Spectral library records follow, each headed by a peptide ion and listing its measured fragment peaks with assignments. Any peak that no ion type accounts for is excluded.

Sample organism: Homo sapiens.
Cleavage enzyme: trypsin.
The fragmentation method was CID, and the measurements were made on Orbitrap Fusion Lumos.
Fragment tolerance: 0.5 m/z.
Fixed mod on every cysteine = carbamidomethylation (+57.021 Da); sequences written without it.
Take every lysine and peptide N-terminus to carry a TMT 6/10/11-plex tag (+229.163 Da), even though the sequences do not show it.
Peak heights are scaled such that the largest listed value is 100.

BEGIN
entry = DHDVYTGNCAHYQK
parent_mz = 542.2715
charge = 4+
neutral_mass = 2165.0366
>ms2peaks
299.2,67 [b3++]
348.7,78 [b4++]
430.4,73 [b5++]
491.2,24 [y10+++]
504.3,16 [y2+]
537.9,23 [precursor-H2O++++]
575.4,19 [y7++]
597.4,23 [b3+]
604.0,79 [y8++]
654.5,100 [y9++]
696.3,18 [b4+]
735.8,97 [y10++]
END
Probability correct: 99%